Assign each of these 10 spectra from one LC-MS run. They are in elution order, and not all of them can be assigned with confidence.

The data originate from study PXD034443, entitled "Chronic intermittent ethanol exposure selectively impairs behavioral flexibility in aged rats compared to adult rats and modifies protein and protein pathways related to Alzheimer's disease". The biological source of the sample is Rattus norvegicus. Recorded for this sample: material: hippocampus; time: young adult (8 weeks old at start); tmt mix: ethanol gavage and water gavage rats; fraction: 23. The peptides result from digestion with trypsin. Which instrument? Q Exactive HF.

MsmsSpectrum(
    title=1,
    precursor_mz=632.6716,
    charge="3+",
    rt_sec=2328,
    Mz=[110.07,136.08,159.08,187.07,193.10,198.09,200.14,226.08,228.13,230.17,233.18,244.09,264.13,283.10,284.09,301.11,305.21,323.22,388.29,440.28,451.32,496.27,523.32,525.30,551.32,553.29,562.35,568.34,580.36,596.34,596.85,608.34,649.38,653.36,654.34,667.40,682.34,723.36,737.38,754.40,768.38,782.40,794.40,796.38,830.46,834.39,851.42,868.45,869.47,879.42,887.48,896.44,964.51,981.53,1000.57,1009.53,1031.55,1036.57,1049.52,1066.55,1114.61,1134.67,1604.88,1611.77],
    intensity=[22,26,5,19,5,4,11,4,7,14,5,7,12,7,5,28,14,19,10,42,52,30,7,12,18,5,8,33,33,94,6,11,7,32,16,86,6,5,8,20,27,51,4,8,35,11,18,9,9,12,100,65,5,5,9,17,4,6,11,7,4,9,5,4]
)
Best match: unidentified

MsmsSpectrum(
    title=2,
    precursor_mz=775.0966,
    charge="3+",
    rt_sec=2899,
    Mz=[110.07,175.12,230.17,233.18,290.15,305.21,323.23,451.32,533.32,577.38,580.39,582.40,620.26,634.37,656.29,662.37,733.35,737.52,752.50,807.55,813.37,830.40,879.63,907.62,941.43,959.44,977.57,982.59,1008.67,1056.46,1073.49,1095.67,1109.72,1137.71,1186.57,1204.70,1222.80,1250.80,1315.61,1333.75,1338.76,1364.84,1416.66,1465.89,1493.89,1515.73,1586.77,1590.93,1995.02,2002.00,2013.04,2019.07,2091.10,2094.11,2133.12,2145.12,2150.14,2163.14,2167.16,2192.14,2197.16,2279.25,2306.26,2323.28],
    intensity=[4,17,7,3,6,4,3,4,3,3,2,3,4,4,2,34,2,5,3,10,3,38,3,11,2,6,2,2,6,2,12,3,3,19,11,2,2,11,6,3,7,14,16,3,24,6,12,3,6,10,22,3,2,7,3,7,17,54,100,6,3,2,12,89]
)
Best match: [TMTpro]-K[TMTpro]AVTELNEPLSNEDR
Confidence in the match: very high
Could also be: n/a
PTMs: a TMTpro tag on the N-terminus and a TMTpro tag on K1 | Explained intensity: 49% | Residues whose order the peaks leave open: S11-E13
Fragment assignments:
precursor+: 2323.28
y7+: 830.40
b8+: 1493.89
b5+: 1137.71
y1+: 175.12
y12+: 1416.66
b7+: 1364.84
y9+: 1073.49
y14+: 1586.77
y10+: 1186.57
b6+: 1250.80
b3+: 907.62
y8+: 959.44
y13+: 1515.73
y11+: 1315.61
b4+: 1008.67
y2+: 290.15
b1+: 737.52
y5+: 620.26
cleaved tag: 305.21
a8+: 1465.89
a3+: 879.63
y7-NH3+: 813.37
a5+: 1109.72
b9+: 1590.93
y6+: 733.35
y8-H2O+: 941.43
a6+: 1222.80
y9-NH3+: 1056.46
internal-PLSNED: 656.29

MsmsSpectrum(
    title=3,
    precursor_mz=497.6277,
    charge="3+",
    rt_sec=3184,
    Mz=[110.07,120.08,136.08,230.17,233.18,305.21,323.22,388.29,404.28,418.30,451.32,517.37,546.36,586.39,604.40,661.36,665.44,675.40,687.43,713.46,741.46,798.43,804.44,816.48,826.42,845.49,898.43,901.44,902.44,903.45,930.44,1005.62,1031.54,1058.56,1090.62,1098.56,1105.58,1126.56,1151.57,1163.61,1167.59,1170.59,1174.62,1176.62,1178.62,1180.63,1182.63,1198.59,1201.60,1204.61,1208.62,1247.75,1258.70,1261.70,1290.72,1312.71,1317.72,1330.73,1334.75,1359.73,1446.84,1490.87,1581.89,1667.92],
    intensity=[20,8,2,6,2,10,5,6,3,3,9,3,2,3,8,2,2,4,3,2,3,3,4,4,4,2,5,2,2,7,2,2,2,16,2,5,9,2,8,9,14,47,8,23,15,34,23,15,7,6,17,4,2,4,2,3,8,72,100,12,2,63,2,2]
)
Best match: [TMTpro]-LQEEITK[TMTpro] and a sodium ion in place of a proton (+21.982 Da), position not fixed by the fragments
Confidence in the match: low
Could also be: n/a
Fragment assignments:
precursor+: 1490.87
cleaved tag: 305.21
y1+: 451.32
y4+: 816.48
b4+: 826.42
b3+: 675.40
b1+: 418.30
a4+: 798.43
b2+: 546.36

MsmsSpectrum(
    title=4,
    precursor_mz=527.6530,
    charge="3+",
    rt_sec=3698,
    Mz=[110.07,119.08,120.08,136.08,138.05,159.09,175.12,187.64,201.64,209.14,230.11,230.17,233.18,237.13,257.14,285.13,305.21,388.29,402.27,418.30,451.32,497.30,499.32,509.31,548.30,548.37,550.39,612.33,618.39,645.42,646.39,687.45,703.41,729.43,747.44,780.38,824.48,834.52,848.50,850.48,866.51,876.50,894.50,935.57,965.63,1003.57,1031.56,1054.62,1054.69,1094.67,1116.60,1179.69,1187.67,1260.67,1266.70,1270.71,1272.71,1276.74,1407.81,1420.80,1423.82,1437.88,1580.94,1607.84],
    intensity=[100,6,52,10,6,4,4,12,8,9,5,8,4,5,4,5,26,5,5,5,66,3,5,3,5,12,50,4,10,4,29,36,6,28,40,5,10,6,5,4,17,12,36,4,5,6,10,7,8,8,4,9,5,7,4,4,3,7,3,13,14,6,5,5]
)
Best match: [TMTpro]-PPFTFHVK[TMTpro]
Confidence in the match: very high
Could also be: n/a
PTMs: a TMTpro tag on the N-terminus and a TMTpro tag on K8 | Explained intensity: 70% | Residues whose order the peaks leave open: none
Fragment assignments:
imm. H: 110.07
y1+: 451.32
imm. F: 120.08
y2+: 550.39
b4+: 747.44
b5+: 894.50
y3+: 687.45
b3+: 646.39
b4-H2O+: 729.43
cleaved tag: 305.21
a5+: 866.51
b5-H2O+: 876.50
a3+: 618.39
b6+: 1031.56
y7+: 1179.69
internal-HV-CO: 209.14
y4+: 834.52
a6+: 1003.57
internal-HV: 237.13
internal-FH: 285.13
b2+: 499.32
precursor+: 1580.94
b1+: 402.27
y5+: 935.57
internal-FH-CO: 257.14

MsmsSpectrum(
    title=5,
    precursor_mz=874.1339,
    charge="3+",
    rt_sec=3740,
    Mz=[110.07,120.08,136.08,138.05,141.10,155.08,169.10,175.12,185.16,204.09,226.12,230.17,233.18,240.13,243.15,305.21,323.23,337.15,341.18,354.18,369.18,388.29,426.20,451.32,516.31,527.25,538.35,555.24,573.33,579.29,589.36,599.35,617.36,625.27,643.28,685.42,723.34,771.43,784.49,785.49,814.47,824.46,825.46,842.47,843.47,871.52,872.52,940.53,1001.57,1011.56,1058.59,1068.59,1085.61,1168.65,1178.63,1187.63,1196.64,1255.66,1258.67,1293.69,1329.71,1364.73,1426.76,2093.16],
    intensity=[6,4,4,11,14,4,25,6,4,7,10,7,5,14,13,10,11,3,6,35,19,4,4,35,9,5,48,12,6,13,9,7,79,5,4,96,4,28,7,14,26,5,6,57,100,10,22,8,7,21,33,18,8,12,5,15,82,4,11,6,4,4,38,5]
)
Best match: [TMTpro]-PGGTPGAPAGQPAAEGESVFSK[TMTpro]
Confidence in the match: high
Could also be: n/a
PTMs: a TMTpro tag on the N-terminus and a TMTpro tag on K22 | Explained intensity: 47% | Residues whose order the peaks leave open: P1-G3, P5-G6, P8-E17
Fragment assignments:
y3+: 685.42
b4+: 617.36
b7+: 842.47
y2+: 538.35
internal-PAGQ: 354.18
y1+: 451.32
b6+: 771.43
a7+: 814.47
internal-PAAE: 369.18
internal-APA: 240.13
internal-PAAEGE: 555.24
y5+: 871.52
cleaved tag: 305.21
internal-PGA: 226.12
a4+: 589.36
b3+: 516.31
y4+: 784.49
b4-H2O+: 599.35
b7-H2O+: 824.46
imm. F: 120.08
internal-PAAEG: 426.20

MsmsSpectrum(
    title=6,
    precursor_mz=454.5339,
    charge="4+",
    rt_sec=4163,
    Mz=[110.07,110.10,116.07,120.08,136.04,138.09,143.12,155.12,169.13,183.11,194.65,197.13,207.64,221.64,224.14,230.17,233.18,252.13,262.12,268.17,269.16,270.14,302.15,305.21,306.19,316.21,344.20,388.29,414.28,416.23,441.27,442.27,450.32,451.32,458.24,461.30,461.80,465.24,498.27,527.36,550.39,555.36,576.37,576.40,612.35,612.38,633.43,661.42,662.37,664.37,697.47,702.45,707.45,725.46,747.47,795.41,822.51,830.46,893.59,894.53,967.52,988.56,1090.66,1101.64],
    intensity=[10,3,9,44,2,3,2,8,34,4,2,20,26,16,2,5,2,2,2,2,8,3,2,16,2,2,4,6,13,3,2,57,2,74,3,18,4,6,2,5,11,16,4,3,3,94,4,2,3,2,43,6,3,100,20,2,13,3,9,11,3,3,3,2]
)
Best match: [TMTpro]-HLGLPVFNT[Dehydrated]VK[TMTpro]
Confidence in the match: high
Could also be: n/a
PTMs: a TMTpro tag on the N-terminus, dehydration on T9 and a TMTpro tag on K11 | Explained intensity: 80% | Residues whose order the peaks leave open: none
Fragment assignments:
b4+: 725.46
b3+: 612.38
y1+: 451.32
b1+: 442.27
imm. F: 120.08
a4+: 697.47
internal-PV-CO: 169.13
y4+: 747.47
internal-PV: 197.13
b1++: 221.64
cleaved tag: 305.21
b2+: 555.36
a1+: 414.28
b5+: 822.51
y2+: 550.39
y5+: 894.53
imm. H: 110.07
internal-T[Dehydrated]V-CO: 155.12
a2+: 527.36
internal-PVF: 344.20
y3+: 633.43
internal-T[Dehydrated]V: 183.11
y7+: 1090.66
b4-H2O+: 707.45
internal-PVFN: 458.24
internal-GLP: 268.17
internal-FN: 262.12

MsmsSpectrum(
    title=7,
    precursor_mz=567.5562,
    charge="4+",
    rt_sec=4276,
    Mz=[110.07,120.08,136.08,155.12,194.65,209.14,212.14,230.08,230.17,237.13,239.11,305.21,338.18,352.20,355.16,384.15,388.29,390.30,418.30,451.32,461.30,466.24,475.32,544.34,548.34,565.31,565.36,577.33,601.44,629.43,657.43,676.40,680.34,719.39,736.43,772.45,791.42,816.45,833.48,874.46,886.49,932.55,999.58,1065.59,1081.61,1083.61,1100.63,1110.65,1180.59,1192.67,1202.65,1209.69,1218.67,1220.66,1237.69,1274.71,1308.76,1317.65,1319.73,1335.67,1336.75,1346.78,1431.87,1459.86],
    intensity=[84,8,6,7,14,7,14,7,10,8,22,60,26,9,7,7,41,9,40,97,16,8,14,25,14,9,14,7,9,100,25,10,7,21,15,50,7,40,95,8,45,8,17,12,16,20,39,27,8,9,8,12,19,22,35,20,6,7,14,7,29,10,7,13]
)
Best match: [TMTpro]-IGS[Phospho]LDNITHVPGGGNK[TMTpro]
Confidence in the match: very high
Could also be: n/a
PTMs: a TMTpro tag on the N-terminus, phosphorylation on S3 and a TMTpro tag on K16 | Explained intensity: 62% | Residues whose order the peaks leave open: S3-H9
Fragment assignments:
y1+: 451.32
y6+: 833.48
imm. H: 110.07
cleaved tag: 305.21
b5-H3PO4+: 772.45
b6-H3PO4+: 886.49
y6-NH3+: 816.45
b1+: 418.30
b8-H3PO4+: 1100.63
b9-H3PO4+: 1237.69
b10-H3PO4+: 1336.75
internal-THV: 338.18
b3-H3PO4+: 544.34
b4-H3PO4+: 657.43
internal-TH: 239.11
b7-H3PO4+: 999.58
y5+: 736.43
b2+: 475.32
y2-NH3+: 548.34
y2+: 565.36
internal-ITH: 352.20
a1+: 390.30
internal-HV: 237.13
internal-NITH: 466.24
b8-H2O+: 1180.59
y7+: 932.55
internal-HV-CO: 209.14
b9-H2O+: 1317.65
internal-DN: 230.08
b9+: 1335.67

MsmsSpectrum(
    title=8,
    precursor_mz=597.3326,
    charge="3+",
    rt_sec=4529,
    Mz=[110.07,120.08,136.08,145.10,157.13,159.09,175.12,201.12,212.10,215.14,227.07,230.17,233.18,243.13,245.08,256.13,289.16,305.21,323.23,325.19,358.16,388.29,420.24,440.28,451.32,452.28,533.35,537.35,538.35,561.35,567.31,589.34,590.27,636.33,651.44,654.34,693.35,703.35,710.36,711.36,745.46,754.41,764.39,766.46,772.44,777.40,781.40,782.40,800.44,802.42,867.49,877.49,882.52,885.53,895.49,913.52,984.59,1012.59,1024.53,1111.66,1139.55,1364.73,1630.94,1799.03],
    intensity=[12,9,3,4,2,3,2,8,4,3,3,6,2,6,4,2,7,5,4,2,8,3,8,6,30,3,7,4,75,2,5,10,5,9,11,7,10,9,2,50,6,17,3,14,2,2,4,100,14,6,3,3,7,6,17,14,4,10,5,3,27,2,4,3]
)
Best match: [TMTpro]-DFSGALEDISK[TMTpro]
Confidence in the match: very high
Could also be: n/a
PTMs: a TMTpro tag on the N-terminus and a TMTpro tag on K11 | Explained intensity: 70% | Residues whose order the peaks leave open: none
Fragment assignments:
b5+: 782.40
y2+: 538.35
b4+: 711.36
y1+: 451.32
b8+: 1139.55
a5+: 754.41
b6+: 895.49
y4+: 766.46
y3+: 651.44
b4-H2O+: 693.35
imm. F: 120.08
b3-H2O+: 636.33
b1+: 420.24
internal-IS: 201.12
internal-LED: 358.16
b3+: 654.34
internal-LE: 243.13
b2+: 567.31
cleaved tag: 305.21
b7+: 1024.53
internal-ED: 245.08
internal-ED-H2O: 227.07
internal-LE-CO: 215.14
a6+: 867.49
b5-H2O+: 764.39
y5-H2O+: 877.49

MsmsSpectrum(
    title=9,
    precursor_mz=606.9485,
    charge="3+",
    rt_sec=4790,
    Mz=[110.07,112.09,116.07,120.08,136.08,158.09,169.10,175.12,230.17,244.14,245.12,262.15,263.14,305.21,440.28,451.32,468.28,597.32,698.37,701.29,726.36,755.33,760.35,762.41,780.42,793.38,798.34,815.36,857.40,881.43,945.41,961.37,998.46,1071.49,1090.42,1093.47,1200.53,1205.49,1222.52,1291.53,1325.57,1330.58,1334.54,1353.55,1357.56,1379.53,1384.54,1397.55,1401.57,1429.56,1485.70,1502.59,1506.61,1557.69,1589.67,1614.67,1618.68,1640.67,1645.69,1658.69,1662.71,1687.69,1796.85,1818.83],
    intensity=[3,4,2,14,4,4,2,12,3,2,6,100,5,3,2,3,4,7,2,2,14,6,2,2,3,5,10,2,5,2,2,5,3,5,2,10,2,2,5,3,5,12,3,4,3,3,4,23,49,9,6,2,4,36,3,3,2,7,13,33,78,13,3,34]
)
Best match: none found

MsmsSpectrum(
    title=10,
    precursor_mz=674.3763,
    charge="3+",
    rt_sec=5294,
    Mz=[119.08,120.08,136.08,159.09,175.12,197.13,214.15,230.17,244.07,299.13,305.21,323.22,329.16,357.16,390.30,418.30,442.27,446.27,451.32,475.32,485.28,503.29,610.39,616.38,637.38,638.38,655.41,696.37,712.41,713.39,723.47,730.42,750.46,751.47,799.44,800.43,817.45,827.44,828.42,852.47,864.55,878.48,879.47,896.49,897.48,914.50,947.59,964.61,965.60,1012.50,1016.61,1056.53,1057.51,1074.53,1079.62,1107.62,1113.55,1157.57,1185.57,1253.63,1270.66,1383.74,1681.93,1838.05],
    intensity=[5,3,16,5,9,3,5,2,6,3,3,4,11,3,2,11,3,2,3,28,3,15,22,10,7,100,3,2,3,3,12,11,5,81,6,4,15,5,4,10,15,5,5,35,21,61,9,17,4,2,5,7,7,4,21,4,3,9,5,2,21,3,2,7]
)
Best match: none found